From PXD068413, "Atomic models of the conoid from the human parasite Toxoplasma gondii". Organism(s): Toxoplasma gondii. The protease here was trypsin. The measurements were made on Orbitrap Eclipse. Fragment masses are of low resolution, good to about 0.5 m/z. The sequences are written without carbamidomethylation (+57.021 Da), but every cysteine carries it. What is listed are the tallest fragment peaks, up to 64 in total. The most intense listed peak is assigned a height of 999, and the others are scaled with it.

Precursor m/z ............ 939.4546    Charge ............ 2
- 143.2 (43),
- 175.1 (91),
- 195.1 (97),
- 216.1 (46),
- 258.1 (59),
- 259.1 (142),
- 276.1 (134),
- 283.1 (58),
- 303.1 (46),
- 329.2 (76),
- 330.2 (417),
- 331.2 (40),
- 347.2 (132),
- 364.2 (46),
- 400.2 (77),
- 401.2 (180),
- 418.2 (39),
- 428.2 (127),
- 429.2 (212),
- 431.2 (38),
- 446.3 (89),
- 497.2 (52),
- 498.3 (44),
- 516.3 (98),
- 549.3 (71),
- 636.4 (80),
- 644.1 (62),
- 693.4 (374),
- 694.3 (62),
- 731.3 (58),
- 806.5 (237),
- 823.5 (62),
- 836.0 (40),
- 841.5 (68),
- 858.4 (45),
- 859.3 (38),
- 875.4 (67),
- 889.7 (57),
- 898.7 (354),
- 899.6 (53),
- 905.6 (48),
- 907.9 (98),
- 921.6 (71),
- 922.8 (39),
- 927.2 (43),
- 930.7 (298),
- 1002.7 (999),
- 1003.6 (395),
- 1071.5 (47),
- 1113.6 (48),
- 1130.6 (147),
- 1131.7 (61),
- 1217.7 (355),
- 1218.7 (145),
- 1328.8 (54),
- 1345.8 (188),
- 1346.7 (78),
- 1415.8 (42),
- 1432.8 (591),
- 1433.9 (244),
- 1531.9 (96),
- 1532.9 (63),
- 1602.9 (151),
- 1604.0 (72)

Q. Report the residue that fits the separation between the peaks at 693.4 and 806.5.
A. It works out to 113.1, which fits leucine or isoleucine (L/I) (residue mass 113.1).

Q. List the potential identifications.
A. {"QM[Oxidation]AVSQSQPVLGSSTGER": "99%"}

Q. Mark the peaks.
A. 1002.7 y(10), 1432.8 y(14), 330.2 b(3)-NH3, 1003.6 y(10) 13C, 693.4 y(7), 1217.7 y(12), 930.7 p-H2O(2+), 1433.9 y(14) 13C, 806.5 y(8), 429.2 b(4)-NH3, 1345.8 y(13), 1602.9 y(16), 1130.6 y(11), 1218.7 y(12) 13C, 259.1 b(2)-NH3, 276.1 b(2), 347.2 b(3), 428.2 b(4)-H2O, 516.3 b(5)-NH3, 1531.9 y(15), 175.1 y(1), 446.3 b(4), 636.4 y(6), 1346.7 y(13) 13C, 329.2 b(3)-H2O, 1604.0 y(16) 13C, 549.3 y(5), 875.4 y(17)(2+), 1532.9 y(15) 13C, 694.3 y(7) 13C, 1131.7 y(11) 13C, 258.1 b(2)-H2O, 731.3 b(7)-NH3, 1328.8 y(13)-NH3, 905.6 y(9), 1113.6 y(11)-NH3, 858.4 b(8)-H2O, 1415.8 y(14)-NH3, 418.2 a(4)

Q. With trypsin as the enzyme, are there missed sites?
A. Missed sites: 0.